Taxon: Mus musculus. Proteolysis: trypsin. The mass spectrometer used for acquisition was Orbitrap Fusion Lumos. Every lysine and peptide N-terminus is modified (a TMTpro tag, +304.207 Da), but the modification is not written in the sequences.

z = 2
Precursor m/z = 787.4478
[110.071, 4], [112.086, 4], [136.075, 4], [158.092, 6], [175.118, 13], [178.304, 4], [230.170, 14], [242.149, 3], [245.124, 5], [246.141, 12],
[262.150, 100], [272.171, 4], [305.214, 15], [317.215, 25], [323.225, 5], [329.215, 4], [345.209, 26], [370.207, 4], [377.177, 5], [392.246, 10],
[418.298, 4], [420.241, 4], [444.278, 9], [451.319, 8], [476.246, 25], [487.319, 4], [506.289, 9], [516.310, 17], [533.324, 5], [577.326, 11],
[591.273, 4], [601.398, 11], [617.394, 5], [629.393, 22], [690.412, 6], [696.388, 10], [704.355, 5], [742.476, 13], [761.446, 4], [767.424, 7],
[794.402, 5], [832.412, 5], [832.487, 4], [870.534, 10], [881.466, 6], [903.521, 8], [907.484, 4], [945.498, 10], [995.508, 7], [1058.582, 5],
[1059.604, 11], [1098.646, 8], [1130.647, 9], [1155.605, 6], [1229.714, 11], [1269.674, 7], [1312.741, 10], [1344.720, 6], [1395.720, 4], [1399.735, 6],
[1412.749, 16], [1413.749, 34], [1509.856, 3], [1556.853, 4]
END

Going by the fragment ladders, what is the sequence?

The precursor ion (m/z 787.4478, charge 2+) has a neutral mass of 1572.881 Da.

y series from the C-terminal end, starting value H2O + H+ (19.018):
y1 175.118: +156.100 = R
y2 262.150: +87.032 = S
y3 377.177: +115.027 = D
y4 476.246: +99.069 = V
y5 591.273: +115.027 = D
y6 704.355: +113.082 = L/I
y7 832.412: +128.057 = Q
y8 945.498: +113.086 = L/I
y9 1058.582: +113.084 = L/I
Subtract the last y ion from the whole peptide (MH+): 515.31 = a gap (could be N + P, after taking off the terminal +304.21, in either order)

In the b series, reading runs from the N-terminus and begins at a proton (1.007):
b2 516.310: +515.303 = a gap (could be N + P, after taking off the terminal +304.21, in either order)
b3 629.393: +113.083 = L/I
b4 742.476: +113.083 = L/I
b5 870.534: +128.058 = Q
b7 1098.646: +228.112 = a gap (could be D + L/I, or E + V, or M + P, in either order)
b9 1312.741: +214.095 = a gap (could be D + V, in either order)
Difference between MH+ less water and the last b ion: 243.14 = a gap (could be R + S, in either order)

What the steps support is [gap 515.303]LLQLDVDSR; they leave the rest open. Each L may be isoleucine.

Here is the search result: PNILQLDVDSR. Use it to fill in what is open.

- (tmtpro)-PN: calculated 515.303, observed 515.303
Total: 1572.880 Da calculated, 1572.881 Da from the precursor.

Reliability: 0.99
Fragment ions: 112.086 [Imm-R-NH3], 158.092 [y1-NH3], 175.118 [y1], 242.149 [internal LQ], 245.124 [y2-NH3], 262.150 [y2], 305.214 [tag ion], 377.177 [y3], 476.246 [y4], 516.310 [b2], 591.273 [y5], 601.398 [a3], 629.393 [b3], 704.355 [y6], 742.476 [b4], 832.412 [y7], 870.534 [b5], 945.498 [y8], 1058.582 [y9], 1098.646 [b7], 1155.605 [y10-NH3], 1312.741 [b9]